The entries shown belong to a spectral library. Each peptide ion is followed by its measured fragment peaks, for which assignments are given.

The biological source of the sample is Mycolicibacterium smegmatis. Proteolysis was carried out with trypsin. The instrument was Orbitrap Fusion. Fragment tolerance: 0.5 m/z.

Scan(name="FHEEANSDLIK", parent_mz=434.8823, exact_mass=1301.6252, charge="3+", peak_list={129.08: (307, "y1-H2O"), 130.11: 269, 147.07: (428, "y1"), 157.04: 164, 158.19: 96, 166.05: 172, 173.05: 238, 175.16: 338, 185.08: 113, 187.14: (106, "y3²⁺"), 203.19: 114, 234.14: 152, 242.21: (149, "y2-H2O"), 246.11: 141, 260.25: (233, "y2"), 268.12: 154, 272.11: (225, "b4²⁺"), 275.76: 183, 285.14: (436, "b2"), 313.33: 154, 316.14: 118, 334.93: 235, 342.22: 96, 364.57: (712, "b6²⁺"), 367.90: 310, 373.31: (117, "y3"), 397.08: 110, 414.16: (253, "b3"), 415.19: 108, 432.17: 143, 468.28: 106, 477.87: 999, 483.28: 467, 484.23: 317, 543.26: (208, "b4"), 546.39: 706, 575.39: (127, "y5"), 596.35: 167, 597.27: 96, 642.41: 246})
How sure: almost certain